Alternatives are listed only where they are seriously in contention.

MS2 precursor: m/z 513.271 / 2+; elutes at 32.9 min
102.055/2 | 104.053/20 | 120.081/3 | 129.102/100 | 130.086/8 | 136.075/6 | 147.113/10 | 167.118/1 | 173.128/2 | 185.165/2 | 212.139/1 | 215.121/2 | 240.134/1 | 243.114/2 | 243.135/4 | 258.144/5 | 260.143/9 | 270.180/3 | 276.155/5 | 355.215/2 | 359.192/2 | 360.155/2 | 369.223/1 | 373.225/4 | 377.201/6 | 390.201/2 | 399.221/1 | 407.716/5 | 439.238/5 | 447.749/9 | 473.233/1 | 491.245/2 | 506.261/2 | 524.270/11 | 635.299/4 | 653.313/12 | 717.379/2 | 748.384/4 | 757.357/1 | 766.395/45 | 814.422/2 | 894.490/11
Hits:
1. MKLEFTEK, 99%
Formula: C46H76N10O14S
Share of listed intensity explained: 89%
Bond coverage: 7 of 7
Protein: Calicin (CCIN, Q13939)
Taxon: Homo sapiens
Interpreted peaks: imm E = 102.06, imm M = 104.05, imm F = 120.08, y1-H2O = 129.10, y1-NH3 = 130.09, y1 = 147.11, b2-NH3 = 243.11, int. LE = 243.14, y2-H2O = 258.14, b2 = 260.14, y2 = 276.16, b3-H2O = 355.22, y3-H2O = 359.19, b3 = 373.23, y3 = 377.20, int. LEF = 390.20, y7-NH3²⁺ = 439.24, y7²⁺ = 447.75, int. LEFT = 491.25, y4-H2O = 506.26, y4 = 524.27, y5-H2O = 635.30, y5 = 653.31, y6-H2O = 748.38, y6 = 766.40, y7 = 894.49

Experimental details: Species sampled: Homo sapiens. Experimental condition: material: ejaculated spermatozoa. Proteolysis: trypsin. Fragmentation = HCD.